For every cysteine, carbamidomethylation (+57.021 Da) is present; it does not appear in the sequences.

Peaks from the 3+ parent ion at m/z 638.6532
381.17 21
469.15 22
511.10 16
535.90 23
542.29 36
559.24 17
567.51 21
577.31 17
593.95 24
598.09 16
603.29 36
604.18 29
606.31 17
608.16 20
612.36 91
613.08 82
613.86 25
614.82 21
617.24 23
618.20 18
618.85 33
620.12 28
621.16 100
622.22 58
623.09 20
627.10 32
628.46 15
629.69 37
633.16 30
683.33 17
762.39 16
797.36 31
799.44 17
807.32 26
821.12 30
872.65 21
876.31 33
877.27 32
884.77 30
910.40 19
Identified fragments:
469.15: y4
598.09: y5 +E
381.17: y6++ +Y
876.31: y7 +D
559.24: y9++ +LQ
872.65: y14++
683.33: b6
797.36: b7 +N
910.40: b8 +L
577.31: b10++ +QD
884.77: b15++
Likeliest peptide: AVNREINLQDYEGHQK
Assignment confidence: 99%
Lower-ranked matches: none
Chemical formula: C81H128N26O28; Monoisotopic mass: 1912.9391 Da; Mass error: -0.7 ppm; Explained intensity: 20%; Cleavages seen: 9 of 15; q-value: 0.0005; Precursor neutral mass: 1912.938 Da

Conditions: The digesting enzyme was trypsin. How were the ions fragmented? By CID. MS2 resolution: low (0.5 m/z tolerance).